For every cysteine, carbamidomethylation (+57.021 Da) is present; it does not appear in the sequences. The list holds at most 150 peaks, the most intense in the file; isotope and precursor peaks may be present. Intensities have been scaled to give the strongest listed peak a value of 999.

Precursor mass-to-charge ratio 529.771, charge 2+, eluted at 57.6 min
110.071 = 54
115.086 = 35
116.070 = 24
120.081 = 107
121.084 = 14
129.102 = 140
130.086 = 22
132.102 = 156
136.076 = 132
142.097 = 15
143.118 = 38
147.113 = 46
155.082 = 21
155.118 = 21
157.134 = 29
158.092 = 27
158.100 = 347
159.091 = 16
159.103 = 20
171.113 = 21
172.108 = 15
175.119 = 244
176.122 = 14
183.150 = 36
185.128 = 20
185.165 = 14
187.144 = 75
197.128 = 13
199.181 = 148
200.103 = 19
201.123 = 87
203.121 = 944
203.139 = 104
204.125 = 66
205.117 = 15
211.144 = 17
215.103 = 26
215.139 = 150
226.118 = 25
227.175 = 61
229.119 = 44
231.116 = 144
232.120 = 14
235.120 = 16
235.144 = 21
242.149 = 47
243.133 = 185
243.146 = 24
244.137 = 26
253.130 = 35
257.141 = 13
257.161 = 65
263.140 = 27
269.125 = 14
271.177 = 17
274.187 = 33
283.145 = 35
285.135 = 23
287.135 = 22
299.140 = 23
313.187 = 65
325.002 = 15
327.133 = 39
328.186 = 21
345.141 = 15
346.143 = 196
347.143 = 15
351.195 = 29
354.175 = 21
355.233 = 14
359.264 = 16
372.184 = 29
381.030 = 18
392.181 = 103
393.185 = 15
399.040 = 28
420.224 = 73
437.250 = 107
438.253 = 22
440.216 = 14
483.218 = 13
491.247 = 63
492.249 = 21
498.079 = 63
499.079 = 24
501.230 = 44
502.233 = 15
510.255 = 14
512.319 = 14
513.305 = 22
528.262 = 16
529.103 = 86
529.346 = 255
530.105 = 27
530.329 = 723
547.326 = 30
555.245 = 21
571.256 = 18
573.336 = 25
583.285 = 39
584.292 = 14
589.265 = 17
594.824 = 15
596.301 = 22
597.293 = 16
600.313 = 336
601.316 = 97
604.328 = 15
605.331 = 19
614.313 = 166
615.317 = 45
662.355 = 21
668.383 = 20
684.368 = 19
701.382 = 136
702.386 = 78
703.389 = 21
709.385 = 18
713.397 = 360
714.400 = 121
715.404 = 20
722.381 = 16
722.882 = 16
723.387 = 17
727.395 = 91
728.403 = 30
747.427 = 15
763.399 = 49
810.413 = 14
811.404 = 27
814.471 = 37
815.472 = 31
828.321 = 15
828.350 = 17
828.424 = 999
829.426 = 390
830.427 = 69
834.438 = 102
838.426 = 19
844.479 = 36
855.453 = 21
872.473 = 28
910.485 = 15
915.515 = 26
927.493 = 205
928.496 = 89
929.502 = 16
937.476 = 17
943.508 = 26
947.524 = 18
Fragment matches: 175.119 -> y1 +R, 274.187 -> y2 +V, 437.250 -> y3 +Y, 600.313 -> y4 +Y, 713.397 -> y5 +I, 828.424 -> y6 +D, 927.493 -> y7 +V, 231.116 -> b2 +MV, 346.143 -> b3 +D, 158.092 -> y1-NH3, 257.161 -> y2-NH3, 420.224 -> y3-NH3, 583.285 -> y4-NH3, 810.413 -> y6-H2O, 811.404 -> y6-NH3, 203.121 -> a2, 201.123 -> int. DI-CO, 215.103 -> int. VD, 229.119 -> int. DI, 235.144 -> int. YV-CO, 263.140 -> int. YV, 299.140 -> int. YY-CO, 327.133 -> int. YY, 328.186 -> int. VDI, 392.181 -> int. DIY, 440.216 -> int. IYY, 491.247 -> int. VDIY, 555.245 -> int. DIYY, 136.076 -> Imm-Y, 176.122 -> y1+i, 204.125 -> a2+i, 232.120 -> b2+i, 347.143 -> b3+i, 393.185 -> int. DIY+i, 438.253 -> y3+i, 492.249 -> int. VDIY+i, 584.292 -> y4-NH3+i, 601.316 -> y4+i, 714.400 -> y5+i, 715.404 -> y5+2i, 829.426 -> y6+i, 830.427 -> y6+2i, 928.496 -> y7+i, 929.502 -> y7+2i
Potential peptides:
* MVDIYYVR, probability 99%
Modified residues: none
Theoretical neutral mass: 1057.5267 Da
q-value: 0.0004
Residues the ladder does not order: none

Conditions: Peptides were produced with trypsin as the protease. The mass spectrometer used was Orbitrap Exploris 480, with HCD as the fragmentation method.